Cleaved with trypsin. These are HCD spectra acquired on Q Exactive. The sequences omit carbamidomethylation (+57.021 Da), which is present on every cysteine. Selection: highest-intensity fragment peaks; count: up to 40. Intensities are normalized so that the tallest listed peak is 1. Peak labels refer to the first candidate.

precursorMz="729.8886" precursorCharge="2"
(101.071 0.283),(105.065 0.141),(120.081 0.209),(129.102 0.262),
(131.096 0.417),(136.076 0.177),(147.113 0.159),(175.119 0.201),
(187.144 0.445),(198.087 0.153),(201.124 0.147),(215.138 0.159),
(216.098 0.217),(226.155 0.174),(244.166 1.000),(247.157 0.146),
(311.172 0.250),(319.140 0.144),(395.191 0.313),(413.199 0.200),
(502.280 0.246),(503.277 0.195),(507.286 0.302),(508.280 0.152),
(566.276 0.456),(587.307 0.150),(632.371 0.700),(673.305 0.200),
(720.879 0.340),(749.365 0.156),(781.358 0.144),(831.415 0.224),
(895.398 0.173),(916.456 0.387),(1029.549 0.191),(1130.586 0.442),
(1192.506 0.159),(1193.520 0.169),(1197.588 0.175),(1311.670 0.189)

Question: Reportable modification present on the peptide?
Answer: No.

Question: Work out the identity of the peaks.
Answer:
  101.071 a1
  129.102 y1-H2O
  147.113 y1
  198.087 b2-H2O
  216.098 b2
  226.155 y2-H2O
  244.166 y2
  311.172 b3-H2O
  413.199 b4-NH3
  587.307 y5
  720.879 prec-H2O 2+
  916.456 y8
  1029.549 y9
  1130.586 y10
  1197.588 b11-H2O

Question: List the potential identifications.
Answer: QSITLTVEEVDPK
ID confidence: high, 99%
Other candidates: none close

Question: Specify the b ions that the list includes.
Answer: b2.

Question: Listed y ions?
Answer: y1, y2, y5, y8, y9 and y10.

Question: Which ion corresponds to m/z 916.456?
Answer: m/z 916.456 is due to y8, that is, the last 8 residues (TVEEVDPK), charge 1+.